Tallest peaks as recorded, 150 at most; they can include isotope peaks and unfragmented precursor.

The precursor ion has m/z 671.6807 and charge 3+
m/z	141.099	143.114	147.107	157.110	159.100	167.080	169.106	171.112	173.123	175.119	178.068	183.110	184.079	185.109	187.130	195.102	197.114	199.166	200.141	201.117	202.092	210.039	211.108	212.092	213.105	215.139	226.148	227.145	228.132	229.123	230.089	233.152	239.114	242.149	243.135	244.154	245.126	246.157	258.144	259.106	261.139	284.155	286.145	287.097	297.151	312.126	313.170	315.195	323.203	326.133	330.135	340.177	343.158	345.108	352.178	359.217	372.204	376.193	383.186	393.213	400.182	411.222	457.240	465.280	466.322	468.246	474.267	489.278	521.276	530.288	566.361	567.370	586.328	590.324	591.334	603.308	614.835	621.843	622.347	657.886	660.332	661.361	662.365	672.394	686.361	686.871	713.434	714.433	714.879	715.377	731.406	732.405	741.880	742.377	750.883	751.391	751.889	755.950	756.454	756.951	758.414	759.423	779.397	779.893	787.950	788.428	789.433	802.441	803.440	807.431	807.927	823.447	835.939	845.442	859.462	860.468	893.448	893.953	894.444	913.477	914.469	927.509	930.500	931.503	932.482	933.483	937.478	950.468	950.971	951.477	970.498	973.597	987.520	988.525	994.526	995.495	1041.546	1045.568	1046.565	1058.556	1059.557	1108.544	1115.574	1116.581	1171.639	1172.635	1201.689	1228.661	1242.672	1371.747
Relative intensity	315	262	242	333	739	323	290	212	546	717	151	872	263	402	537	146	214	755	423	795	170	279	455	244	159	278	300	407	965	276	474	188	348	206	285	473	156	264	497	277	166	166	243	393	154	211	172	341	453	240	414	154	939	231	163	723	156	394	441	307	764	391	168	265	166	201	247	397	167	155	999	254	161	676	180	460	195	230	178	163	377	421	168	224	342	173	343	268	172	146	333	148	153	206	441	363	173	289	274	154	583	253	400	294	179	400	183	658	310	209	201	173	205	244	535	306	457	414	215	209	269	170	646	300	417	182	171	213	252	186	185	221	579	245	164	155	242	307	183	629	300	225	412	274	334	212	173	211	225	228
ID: LNDLE(cam)EALQQAKEDLAR
Confidence: less likely, 35%
Other contenders: LNDLEE(cam)ALQQAKEDLAR, less likely, 25%; LND(cam)LEEALQQAKEDLAR, less likely, 10%; anything else, less likely, 30%
Peak identities, assuming the first:
y1	175.119
a2	200.141
b2-NH3	211.108
b2	228.132
y4-NH3 2+	229.123
y2	246.157
b3-NH3	326.133
b3	343.158
y7-NH3 2+	393.213
y4-NH3	457.240
y4	474.267
y9-NH3 2+	521.276
y10 2+	586.328
y5	603.308
y11 2+	621.843
y11 2+ M+1	622.347
y12 2+	686.361
y6	731.406
y6 M+1	732.405
y13 2+	779.397
y13 2+ M+1	779.893
y7	802.441
y7 M+1	803.440
y14 2+	835.939
y15 2+	893.448
y15 2+ M+1	893.953
y8-NH3	913.477
y8	930.500
y8 M+1	931.503
y16 2+	950.468
y16 2+ M+1	950.971
y16 2+ M+2	951.477
y9	1058.556
y9 M+1	1059.557
y10	1171.639
y10 M+1	1172.635
y11	1242.672

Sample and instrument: Species of origin: Mus musculus. Sample details: extract: anti-Kv1.2 immunoprecipitate (CHAPS-solubilised). Proteins were subjected to digestion with trypsin. The instrument used was Q Exactive.